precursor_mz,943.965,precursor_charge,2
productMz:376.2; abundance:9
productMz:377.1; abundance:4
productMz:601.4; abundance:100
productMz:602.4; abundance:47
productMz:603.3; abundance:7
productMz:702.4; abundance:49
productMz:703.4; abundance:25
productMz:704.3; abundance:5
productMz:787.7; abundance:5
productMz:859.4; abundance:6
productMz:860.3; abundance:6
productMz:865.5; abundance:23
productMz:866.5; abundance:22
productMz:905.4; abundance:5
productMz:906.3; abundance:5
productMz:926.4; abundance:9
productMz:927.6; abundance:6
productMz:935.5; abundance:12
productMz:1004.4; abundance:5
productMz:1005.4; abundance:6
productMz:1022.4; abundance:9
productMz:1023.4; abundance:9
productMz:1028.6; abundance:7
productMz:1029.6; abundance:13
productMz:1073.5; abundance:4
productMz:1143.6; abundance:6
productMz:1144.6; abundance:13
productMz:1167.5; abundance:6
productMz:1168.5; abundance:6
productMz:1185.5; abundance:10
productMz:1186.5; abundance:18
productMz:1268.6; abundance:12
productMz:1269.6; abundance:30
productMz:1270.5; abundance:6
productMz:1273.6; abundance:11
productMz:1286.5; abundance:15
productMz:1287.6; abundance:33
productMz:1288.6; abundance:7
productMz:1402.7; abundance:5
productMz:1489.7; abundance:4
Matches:
1. LGLDSEEDYYTPQK(+229.16) [0.90]
Mods: a TMT 6/10/11-plex tag on K14
Bonds covered: 6 of 13
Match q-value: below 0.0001
Species: Homo sapiens
Precursor neutral mass: 1885.915 Da
Residues whose order the peaks leave open: L1-E7, P12-Q13
Ions assigned: y1 = 376.2; y3 = 601.4; y3 isotope = 602.4; y4 = 702.4; y4 isotope = 703.4; b8 = 859.4; y5 = 865.5; b9-H2O = 1004.4; b9-NH3 = 1005.4; b9 = 1022.4; y6 = 1028.6; y7 = 1143.6; b10-H2O = 1167.5; b10 = 1185.5; b11-H2O = 1268.6; b11-NH3 = 1269.6; b11-NH3 isotope = 1270.5; b11 = 1286.5

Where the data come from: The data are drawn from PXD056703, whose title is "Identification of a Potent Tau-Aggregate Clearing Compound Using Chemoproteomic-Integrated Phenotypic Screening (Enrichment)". The sample under study is from Homo sapiens. The sample: strain: SH-SY5Y; material: cell lysate; extract: streptavidin enrichment of probe-labelled proteins. Proteolytic enzyme: trypsin. The measurements used Orbitrap Fusion Lumos as the mass spectrometer and CID for fragmentation. Fragments were measured at unit resolution, so match them within 0.5 m/z.